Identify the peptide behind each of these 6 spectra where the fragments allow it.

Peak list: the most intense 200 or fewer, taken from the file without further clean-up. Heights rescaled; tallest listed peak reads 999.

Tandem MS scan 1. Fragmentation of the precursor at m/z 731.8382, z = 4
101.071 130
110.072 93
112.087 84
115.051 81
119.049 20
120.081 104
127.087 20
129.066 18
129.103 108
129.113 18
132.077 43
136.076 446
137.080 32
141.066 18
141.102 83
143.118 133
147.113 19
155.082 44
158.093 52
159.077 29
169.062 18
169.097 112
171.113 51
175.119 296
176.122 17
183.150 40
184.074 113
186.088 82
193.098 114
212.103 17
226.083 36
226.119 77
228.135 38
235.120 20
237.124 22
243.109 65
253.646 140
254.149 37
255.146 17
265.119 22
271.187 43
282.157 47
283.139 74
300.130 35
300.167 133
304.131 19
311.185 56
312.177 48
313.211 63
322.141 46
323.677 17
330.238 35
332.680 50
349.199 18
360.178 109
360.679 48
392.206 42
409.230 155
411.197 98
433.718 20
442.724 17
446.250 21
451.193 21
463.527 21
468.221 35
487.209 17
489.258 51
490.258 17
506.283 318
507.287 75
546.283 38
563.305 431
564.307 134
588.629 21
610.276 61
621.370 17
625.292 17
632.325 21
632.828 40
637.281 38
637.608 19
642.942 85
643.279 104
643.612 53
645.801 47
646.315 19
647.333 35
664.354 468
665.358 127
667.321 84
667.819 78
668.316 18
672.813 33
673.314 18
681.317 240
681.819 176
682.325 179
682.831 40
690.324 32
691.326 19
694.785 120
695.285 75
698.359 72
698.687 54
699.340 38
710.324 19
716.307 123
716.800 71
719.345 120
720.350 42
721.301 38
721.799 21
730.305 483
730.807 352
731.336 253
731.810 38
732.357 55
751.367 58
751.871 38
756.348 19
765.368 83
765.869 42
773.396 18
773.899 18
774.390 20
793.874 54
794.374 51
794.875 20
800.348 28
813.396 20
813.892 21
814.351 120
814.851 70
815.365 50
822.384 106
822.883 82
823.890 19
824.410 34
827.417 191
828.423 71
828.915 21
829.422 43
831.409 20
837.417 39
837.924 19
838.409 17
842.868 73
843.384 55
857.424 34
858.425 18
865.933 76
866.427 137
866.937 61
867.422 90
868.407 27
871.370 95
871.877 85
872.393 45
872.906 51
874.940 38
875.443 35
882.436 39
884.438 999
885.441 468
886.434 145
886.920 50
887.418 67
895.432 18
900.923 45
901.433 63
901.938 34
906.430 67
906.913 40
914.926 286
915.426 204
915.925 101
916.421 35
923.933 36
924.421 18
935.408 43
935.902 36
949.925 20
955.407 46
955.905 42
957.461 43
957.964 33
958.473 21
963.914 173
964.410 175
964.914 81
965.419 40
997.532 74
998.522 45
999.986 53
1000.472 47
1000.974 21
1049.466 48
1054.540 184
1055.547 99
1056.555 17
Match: no reliable match

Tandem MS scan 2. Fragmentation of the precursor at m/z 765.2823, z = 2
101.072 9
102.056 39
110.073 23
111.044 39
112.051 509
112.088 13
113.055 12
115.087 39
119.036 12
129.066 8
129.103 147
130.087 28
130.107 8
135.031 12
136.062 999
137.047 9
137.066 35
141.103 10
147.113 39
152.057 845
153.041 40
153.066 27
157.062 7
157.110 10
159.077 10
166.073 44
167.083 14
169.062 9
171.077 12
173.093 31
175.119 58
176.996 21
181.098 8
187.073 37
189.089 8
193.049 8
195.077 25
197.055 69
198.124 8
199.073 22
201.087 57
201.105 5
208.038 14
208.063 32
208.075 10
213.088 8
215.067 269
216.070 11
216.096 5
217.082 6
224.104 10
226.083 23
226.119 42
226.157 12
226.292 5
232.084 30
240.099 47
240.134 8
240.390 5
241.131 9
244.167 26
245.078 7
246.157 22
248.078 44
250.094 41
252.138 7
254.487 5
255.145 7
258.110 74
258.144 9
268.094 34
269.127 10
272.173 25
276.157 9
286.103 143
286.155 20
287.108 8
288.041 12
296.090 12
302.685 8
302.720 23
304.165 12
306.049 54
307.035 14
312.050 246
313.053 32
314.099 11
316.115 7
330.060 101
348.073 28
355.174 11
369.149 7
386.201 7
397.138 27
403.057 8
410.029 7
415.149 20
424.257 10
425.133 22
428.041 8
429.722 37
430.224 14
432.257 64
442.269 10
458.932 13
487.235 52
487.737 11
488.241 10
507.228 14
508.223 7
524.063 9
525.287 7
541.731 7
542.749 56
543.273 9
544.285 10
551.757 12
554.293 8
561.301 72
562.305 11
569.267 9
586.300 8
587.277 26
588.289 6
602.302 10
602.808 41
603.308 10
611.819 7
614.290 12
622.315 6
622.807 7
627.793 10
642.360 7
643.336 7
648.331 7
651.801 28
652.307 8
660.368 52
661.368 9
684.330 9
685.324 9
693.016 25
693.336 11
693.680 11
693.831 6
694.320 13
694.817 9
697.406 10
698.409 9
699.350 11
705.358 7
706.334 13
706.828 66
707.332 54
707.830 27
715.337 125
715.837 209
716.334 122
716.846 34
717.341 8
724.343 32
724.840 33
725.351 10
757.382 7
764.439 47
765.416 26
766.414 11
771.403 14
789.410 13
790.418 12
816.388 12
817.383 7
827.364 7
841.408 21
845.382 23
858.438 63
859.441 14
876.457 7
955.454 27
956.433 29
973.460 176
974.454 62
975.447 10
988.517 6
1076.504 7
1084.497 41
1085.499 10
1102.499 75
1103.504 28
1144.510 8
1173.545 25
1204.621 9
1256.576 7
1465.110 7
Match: none found

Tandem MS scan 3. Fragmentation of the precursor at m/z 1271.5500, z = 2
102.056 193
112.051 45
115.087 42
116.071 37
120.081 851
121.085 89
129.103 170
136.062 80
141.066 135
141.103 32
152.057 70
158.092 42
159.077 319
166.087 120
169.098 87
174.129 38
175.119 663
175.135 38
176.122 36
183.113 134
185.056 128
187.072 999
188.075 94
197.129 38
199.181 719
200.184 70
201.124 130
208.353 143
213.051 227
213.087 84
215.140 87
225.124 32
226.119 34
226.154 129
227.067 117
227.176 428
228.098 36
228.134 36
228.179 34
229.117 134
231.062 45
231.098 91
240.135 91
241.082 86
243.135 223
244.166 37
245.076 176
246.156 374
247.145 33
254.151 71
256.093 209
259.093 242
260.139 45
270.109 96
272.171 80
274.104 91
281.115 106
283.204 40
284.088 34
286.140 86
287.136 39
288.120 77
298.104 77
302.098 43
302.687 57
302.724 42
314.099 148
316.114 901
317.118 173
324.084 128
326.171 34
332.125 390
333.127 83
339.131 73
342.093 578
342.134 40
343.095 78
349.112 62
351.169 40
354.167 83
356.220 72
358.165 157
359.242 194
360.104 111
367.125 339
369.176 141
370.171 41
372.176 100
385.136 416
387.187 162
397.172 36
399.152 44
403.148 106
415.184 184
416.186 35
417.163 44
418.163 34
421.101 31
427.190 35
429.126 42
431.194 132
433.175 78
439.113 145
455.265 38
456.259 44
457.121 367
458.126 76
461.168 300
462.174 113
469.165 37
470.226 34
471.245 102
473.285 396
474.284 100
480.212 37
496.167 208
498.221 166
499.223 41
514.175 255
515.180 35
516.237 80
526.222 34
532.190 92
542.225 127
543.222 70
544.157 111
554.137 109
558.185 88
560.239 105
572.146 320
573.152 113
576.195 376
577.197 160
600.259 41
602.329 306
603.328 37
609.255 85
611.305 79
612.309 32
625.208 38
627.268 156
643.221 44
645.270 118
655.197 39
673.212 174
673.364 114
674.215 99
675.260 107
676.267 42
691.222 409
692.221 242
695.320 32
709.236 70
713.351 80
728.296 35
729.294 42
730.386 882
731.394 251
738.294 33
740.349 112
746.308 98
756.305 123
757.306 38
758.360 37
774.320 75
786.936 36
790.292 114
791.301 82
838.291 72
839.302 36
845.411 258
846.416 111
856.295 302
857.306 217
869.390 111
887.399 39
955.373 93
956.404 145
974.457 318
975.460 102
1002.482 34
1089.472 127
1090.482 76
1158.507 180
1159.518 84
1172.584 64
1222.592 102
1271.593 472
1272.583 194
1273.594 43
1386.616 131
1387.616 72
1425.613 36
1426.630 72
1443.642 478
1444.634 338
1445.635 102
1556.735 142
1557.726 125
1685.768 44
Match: ILEDGT(ph)EELGDLSDEDGAENLAR picked at isotope +1
Assignment confidence: 0.90
Lower-ranked matches: nothing close
PTMs: phosphorylation on T6
Backbone bonds with an ion: 13 of 22
Annotated peaks: y7 730.386, a2 199.181, y1 175.119, int. DED-H2O 342.093, y14-H2O 1443.642, b2 227.176, y4 473.285, y2 246.156, y14-H2O 13C 1444.634, y9 974.457, y5 602.329, y8 845.411, y7 13C 731.394, y3 359.242, Imm-E 102.056, int. LEDG 415.184, y11-H2O 1158.507, y15-H2O 1556.735, y13-H2O 1386.616, y10 1089.472, y15-H2O 13C 1557.726, y6 673.364, b7-H3PO4 740.349, y8 13C 846.416, b8-H3PO4 869.390, int. DED 360.104, y14-H2O 13C2 1445.635, b4 471.245, y9 13C 975.460, int. EEL 372.176, y4 13C 474.284, int. LGD 286.140, y11-H2O 13C 1159.518, int. EEL-H2O 354.167, y7-NH3 713.351, b6-H3PO4 611.305, int. DED-H2O 13C 343.095, y10 13C 1090.482, b3 356.220, y13-H2O 13C 1387.616, a2 13C 200.184, y4-NH3 456.259, y16-H2O 1685.768, int. EDG 302.098, y1-NH3 158.092, y5 13C 603.328, y1 13C 176.122, int. LEDG 13C 416.186, int. EDG-H2O 284.088, b2 13C 228.179, b6-H3PO4 13C 612.309

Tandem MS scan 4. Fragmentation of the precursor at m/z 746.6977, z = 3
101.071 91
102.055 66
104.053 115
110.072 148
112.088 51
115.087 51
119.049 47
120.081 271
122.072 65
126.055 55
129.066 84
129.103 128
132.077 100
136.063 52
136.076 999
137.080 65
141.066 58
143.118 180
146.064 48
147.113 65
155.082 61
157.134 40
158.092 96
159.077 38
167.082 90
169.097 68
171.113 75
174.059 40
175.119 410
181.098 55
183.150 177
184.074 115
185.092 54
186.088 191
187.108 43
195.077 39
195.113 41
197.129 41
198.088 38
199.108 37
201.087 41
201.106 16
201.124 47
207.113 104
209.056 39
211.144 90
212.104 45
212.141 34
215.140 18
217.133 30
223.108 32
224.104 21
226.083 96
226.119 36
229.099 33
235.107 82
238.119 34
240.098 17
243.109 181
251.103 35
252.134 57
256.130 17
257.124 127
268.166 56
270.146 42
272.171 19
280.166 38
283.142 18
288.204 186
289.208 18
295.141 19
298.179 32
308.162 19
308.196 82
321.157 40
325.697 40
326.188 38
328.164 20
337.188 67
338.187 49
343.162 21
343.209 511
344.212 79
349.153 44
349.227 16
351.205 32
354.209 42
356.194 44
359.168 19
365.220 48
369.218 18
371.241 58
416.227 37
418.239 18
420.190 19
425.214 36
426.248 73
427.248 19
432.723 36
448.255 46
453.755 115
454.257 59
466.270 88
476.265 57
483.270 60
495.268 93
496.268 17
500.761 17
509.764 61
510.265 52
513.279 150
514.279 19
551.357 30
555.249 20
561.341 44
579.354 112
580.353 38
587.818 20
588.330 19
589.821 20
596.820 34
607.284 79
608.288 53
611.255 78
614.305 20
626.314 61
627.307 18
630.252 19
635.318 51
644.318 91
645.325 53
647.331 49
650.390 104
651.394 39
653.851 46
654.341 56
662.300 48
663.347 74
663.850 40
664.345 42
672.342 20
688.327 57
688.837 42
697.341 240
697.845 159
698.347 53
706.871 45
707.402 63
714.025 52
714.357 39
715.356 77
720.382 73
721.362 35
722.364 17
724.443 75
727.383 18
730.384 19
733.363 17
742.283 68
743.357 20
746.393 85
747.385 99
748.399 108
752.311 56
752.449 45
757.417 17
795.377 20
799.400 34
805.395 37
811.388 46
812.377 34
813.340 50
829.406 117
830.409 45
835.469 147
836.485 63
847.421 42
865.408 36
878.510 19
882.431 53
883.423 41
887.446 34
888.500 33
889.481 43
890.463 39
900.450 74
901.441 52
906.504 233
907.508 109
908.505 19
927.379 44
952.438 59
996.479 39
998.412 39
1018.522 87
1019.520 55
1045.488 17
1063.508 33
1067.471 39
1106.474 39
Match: not identified

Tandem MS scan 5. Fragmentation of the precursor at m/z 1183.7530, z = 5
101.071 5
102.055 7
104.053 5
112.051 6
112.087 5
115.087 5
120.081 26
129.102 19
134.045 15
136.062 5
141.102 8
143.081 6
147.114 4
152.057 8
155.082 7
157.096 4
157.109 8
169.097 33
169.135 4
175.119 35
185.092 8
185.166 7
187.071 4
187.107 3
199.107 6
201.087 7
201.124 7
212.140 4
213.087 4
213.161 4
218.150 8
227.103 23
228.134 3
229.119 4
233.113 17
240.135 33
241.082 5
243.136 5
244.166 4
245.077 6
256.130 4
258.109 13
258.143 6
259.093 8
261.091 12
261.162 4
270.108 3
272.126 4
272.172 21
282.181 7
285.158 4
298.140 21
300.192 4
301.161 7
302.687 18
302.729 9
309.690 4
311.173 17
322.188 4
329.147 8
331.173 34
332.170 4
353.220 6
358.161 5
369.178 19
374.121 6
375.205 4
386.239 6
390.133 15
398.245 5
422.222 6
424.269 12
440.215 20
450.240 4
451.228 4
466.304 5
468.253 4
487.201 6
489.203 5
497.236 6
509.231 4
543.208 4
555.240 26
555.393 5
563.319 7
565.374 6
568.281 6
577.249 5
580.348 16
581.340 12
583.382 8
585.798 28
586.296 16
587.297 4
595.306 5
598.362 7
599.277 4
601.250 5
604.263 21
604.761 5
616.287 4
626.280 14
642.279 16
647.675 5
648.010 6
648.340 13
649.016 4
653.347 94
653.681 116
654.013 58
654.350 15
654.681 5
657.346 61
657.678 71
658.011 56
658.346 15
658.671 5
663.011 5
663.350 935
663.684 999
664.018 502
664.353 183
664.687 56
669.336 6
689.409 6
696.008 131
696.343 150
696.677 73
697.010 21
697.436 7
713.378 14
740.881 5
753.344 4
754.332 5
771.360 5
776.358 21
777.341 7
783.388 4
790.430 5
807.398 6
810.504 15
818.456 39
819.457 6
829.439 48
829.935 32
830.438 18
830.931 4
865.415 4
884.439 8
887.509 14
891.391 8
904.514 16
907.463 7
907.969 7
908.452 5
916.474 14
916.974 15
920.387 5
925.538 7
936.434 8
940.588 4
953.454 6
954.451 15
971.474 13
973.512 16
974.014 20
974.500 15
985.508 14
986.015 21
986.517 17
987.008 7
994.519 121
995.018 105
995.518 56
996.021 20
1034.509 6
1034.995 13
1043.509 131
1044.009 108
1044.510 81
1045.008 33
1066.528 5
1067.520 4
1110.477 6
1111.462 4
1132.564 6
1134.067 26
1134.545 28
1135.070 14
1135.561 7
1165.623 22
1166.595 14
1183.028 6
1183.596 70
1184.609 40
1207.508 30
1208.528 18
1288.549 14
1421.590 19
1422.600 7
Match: no reliable match

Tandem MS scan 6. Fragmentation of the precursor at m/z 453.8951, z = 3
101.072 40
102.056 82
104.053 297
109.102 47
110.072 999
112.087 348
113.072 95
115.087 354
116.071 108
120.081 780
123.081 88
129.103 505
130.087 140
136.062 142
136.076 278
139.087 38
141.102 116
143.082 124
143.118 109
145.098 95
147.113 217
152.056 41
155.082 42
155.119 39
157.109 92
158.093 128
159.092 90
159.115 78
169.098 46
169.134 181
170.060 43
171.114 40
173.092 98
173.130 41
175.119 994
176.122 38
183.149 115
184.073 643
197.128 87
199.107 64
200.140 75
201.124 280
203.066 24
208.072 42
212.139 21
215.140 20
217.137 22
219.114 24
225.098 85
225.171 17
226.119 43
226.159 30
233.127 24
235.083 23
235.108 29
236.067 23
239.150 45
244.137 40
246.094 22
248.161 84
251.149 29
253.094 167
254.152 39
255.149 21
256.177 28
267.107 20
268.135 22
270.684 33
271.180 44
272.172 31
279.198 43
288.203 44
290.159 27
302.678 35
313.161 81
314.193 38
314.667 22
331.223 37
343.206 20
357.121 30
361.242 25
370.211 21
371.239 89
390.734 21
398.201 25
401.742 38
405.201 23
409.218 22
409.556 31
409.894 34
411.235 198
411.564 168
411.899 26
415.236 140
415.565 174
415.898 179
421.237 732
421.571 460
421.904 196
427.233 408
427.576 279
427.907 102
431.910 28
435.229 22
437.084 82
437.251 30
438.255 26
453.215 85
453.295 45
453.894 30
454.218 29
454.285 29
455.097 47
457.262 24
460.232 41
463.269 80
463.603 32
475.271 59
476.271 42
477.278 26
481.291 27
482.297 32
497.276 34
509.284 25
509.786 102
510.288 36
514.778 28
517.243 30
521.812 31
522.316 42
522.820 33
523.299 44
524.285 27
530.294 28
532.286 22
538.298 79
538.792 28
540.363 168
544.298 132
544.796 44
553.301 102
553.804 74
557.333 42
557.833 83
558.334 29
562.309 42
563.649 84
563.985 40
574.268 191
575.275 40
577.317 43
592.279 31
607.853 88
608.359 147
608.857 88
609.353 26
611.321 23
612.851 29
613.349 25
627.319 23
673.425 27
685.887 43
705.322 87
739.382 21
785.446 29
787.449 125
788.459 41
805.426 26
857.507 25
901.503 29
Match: RSS(ph)FGGMLLRR
Assignment confidence: 0.95
Lower-ranked matches: nothing close
PTMs: phosphorylation on S3
Backbone bonds with an ion: 6 of 10
Protein match: Septin (NCU01998, Q7SFN3)
Annotated peaks: y1 175.119, Imm-F 120.081, prec-H3PO4^3 421.237, prec-H3PO4^3 13C 421.571, Imm-R-NH3 112.087, Imm-M 104.053, prec-H3PO4^3 13C2 421.904, b6-H3PO4 574.268, y4-NH3 540.363, int. GMLL 415.236, b10-H3PO4^2 544.298, y1-NH3 158.093, y10-H3PO4^2 553.301, y9-H3PO4^2 509.786, y1-H2O 157.109, b7-H3PO4 705.322, b3-H3PO4 313.161, y10-H3PO4^2 13C 553.804, y8^2 475.271, b10-H3PO4^2 13C 544.796, y4^2 279.198, b4-H3PO4 460.232, b6-H3PO4 13C 575.275, b2 244.137, y1 13C 176.122, y7^2 401.742, y2-NH3 314.193, y2 331.223, y9-H3PO4^2 13C 510.288, y4-NH3^2 270.684, b5-H3PO4 517.243, prec^3 453.894, y7-NH3 785.446

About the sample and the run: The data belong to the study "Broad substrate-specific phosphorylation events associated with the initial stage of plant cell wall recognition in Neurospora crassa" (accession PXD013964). The sample was taken from Neurospora crassa. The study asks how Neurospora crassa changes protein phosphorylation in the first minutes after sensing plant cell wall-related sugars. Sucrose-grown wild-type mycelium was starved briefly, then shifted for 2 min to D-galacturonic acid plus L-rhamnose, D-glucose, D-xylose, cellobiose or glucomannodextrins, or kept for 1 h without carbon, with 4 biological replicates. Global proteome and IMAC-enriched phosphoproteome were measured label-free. Protease used: trypsin. Which instrument? Q Exactive.